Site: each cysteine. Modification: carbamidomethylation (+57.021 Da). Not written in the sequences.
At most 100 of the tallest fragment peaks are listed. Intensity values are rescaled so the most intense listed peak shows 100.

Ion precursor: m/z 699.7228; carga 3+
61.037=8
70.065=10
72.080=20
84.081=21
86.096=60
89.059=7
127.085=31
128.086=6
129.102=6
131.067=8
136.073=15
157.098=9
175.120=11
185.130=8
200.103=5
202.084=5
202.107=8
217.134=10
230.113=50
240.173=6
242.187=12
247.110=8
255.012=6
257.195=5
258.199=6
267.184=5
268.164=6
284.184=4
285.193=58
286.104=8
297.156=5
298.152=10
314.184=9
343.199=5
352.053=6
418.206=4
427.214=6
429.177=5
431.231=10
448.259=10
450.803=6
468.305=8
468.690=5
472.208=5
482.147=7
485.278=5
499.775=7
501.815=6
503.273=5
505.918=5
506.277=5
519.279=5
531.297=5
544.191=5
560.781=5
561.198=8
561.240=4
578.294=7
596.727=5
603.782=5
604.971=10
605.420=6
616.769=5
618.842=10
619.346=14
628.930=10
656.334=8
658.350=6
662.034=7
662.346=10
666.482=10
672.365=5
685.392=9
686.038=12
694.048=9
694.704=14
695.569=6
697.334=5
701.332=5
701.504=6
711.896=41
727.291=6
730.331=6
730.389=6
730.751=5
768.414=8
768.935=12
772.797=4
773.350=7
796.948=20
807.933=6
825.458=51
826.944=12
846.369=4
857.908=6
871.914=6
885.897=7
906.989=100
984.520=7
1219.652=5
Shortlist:
1. LK(carb)YGGISVPQAVDVAPQRR - 35%
2. (carb)-LKYGGISVPQAVDVAPQRR - 5%
Measured neutral mass: 2096.147 Da
Ion assignments (first sequence): 175.120 is y1, 314.184 is y5²⁺, 618.842 is y11²⁺, 711.896 is y13²⁺, 796.948 is y15²⁺, 825.458 is y16²⁺, 906.989 is y17²⁺, 285.193 is b2, 448.259 is b3, 1219.652 is y11-NH3, 267.184 is b2-H2O, 268.164 is b2-NH3, 431.231 is b3-NH3, 658.350 is b6-NH3, 257.195 is a2, 694.048 is prec-NH3³⁺, 200.103 is int QA, 297.156 is int PQA, 70.065 is Imm-P, 72.080 is Imm-V, 86.096 is Imm-L/I, 136.073 is Imm-Y, 619.346 is y11²⁺ isotope

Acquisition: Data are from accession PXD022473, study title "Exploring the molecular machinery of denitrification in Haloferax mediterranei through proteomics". Sampled organism(s): Haloferax mediterranei ATCC 33500. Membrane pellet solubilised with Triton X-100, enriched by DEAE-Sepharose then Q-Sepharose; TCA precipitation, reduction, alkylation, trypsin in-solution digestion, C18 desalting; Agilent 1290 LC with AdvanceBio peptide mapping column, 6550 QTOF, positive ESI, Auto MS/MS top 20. Conditions of this sample: strain: R-4 (ATCC 33500); material: membrane fraction (detergent micelles); genotype: wild type; treatment: anaerobic with 50 mM nitrate (denitrifying); time: 6 days anaerobic incubation; medium: 20% salt water with 0.5% yeast extract; extract: Triton X-100 solubilised membrane proteins; method: reversed-phase peptide LC, positive ESI QTOF, Auto MS/MS. Protease: trypsin. These are CID spectra.